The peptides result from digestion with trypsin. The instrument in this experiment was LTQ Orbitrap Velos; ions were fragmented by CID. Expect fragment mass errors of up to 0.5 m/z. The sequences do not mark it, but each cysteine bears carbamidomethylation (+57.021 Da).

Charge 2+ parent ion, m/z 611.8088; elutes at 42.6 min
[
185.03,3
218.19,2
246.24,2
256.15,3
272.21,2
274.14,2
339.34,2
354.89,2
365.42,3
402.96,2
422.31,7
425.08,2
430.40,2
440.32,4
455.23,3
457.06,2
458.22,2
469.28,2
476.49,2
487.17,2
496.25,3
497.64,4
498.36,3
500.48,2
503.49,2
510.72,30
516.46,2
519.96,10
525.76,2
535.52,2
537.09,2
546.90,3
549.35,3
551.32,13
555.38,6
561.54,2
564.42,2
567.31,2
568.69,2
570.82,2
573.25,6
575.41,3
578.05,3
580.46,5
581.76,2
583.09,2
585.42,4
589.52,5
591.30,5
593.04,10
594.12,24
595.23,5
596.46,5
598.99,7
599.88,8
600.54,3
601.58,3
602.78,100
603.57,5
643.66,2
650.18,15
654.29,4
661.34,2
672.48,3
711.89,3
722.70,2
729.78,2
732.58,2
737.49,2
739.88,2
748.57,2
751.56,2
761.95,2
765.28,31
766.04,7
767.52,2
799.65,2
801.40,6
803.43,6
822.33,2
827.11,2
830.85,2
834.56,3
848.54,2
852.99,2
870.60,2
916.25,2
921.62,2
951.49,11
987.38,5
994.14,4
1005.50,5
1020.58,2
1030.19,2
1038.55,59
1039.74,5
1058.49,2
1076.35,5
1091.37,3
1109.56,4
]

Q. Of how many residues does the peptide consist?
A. Residues: 11.

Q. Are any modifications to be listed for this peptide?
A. No, there is none to report.

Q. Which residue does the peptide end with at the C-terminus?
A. Lysine, symbol K.

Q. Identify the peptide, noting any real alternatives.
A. IASWDVEGFAK
Estimated probability: 99%

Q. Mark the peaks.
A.
y2	218.19
y4	422.31
y5	551.32
y6	650.18
y7	765.28
y8	951.49
y9	1038.55
y9^2+	519.96
y10	1109.56
b3	272.21
b5	573.25
b6	672.48
b7	801.40
b9	1005.50
y9-H2O^2+	510.72
b4-H2O	440.32
b6-H2O	654.29
b10-H2O	1058.49
precursor-H2O^2+	602.78
y9 M+1	1039.74

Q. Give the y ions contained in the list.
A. y2, y4, y5, y6, y7, y8, y9 and y10.

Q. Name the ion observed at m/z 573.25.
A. What appears at m/z 573.25 is b5, namely the first 5 residues (IASWD), charge 1+.

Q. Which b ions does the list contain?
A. b3, b5, b6, b7 and b9.

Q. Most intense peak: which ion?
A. The peak at m/z 602.78 is the ion precursor-H2O^2+, which here means the whole peptide after loss of water.